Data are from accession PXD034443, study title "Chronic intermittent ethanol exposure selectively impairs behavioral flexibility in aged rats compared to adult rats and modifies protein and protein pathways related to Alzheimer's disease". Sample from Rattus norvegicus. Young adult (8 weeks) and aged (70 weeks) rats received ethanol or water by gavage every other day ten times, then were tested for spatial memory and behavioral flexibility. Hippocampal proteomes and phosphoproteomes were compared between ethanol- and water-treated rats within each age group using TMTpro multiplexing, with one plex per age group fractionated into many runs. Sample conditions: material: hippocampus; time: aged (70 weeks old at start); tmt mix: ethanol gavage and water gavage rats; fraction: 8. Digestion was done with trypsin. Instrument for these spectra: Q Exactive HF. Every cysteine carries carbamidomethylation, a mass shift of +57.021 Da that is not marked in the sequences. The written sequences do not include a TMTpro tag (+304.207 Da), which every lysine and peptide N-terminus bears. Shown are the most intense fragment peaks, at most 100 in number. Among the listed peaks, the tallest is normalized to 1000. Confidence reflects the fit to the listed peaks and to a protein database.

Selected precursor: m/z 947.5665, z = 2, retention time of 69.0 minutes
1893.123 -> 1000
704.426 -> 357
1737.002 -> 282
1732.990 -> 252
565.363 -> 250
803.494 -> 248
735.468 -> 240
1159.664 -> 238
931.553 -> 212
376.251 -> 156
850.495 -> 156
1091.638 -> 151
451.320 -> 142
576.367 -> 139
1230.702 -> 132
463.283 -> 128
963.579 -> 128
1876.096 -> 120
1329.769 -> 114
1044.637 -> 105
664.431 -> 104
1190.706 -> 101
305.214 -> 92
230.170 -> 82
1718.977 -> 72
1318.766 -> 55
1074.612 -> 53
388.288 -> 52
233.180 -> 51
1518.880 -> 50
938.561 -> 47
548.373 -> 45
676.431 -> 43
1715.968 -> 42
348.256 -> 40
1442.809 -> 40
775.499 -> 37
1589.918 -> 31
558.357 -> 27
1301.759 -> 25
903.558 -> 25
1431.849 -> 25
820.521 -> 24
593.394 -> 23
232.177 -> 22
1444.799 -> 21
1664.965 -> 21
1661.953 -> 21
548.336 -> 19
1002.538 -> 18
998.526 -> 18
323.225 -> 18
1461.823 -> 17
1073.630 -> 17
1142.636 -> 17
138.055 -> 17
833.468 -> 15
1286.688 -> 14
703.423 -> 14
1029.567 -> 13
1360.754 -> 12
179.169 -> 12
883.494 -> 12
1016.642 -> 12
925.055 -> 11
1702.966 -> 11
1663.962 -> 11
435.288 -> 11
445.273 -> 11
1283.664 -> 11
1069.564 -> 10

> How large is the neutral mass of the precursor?
Subtract 1.00728 from the m/z and multiply the result by 2: 1893.118 Da.

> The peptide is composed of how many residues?
12 residues in total.

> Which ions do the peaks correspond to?
305.214: intact tag
348.256: a1
376.251: b1
435.288: a2
445.273: b2-H2O
451.320: y1
463.283: b2
548.336: y2-NH3
548.373: a3
558.357: b3-H2O
565.363: y2
576.367: b3
664.431: y3
676.431: a4
704.426: b4
735.468: y4
775.499: a5
803.494: b5
833.468: y5-NH3
850.495: y5
903.558: a6
931.553: b6
938.561: precursor-H2O^2+
963.579: y6
1016.642: a7
1044.637: b7
1073.630: y7-H2O
1074.612: y7-NH3
1091.638: y7
1142.636: b8-NH3
1159.664: b8
1190.706: y8
1230.702: b9
1318.766: y9
1329.769: b10
1431.849: y10
1518.880: y11

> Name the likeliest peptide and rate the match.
{"ASLQVQLDAVNK": "near certain"}

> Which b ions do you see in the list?
b1, b2, b3, b4, b5, b6, b7, b8, b9 and b10.

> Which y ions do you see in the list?
y1, y2, y3, y4, y5, y6, y7, y8, y9, y10 and y11.